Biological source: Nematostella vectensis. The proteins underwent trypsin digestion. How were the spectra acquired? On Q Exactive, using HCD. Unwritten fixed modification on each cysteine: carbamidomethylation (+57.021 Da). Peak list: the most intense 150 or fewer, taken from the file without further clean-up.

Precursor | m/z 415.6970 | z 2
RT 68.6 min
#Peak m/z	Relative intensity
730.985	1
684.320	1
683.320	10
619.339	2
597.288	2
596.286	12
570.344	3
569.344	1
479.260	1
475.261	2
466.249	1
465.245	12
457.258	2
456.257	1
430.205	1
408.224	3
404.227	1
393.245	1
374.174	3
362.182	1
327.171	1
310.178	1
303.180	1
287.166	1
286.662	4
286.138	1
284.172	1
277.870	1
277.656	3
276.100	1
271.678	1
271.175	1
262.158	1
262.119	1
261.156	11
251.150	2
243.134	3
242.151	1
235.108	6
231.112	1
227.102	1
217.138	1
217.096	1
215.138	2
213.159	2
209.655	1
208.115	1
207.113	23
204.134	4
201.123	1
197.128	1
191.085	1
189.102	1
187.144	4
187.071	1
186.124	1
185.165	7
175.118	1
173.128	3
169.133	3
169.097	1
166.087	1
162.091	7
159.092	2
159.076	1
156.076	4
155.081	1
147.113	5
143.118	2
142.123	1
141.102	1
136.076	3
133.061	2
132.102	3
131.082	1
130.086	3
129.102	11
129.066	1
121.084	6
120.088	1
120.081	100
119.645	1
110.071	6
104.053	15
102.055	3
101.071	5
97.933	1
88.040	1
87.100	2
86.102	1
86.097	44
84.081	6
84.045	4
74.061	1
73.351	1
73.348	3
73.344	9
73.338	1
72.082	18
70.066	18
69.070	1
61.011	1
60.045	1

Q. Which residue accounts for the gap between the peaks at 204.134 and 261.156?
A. The two peaks differ by 57.022; this matches glycine (G), residue mass 57.021.

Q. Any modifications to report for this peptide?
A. Modifications to report: none.

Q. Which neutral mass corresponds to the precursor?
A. 829.379 Da, from (m/z − 1.00728) × 2.

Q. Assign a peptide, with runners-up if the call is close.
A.
- FSMGFGGK 99%

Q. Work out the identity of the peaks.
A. y1 (147.113); y2 (204.134); y3 (261.156); y4 (408.224); y5 (465.245); y6 (596.286); y7 (683.320); b2 (235.108); y1-H2O (129.102); y1-NH3 (130.086); y2-H2O (186.124); b2-H2O (217.096); a2 (207.113); GFG internal (262.119); SMG internal (276.100); immonium S (60.045); immonium K-NH3 (84.081); immonium M (104.053); immonium F (120.081); immonium F isotope (121.084); a2 isotope (208.115); y3 isotope (262.158); y5 isotope (466.249); y6 isotope (597.288); y7 isotope (684.320)

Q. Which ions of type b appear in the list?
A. b2.

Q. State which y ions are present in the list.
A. y1, y2, y3, y4, y5, y6 and y7.

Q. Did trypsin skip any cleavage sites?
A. The peptide contains none.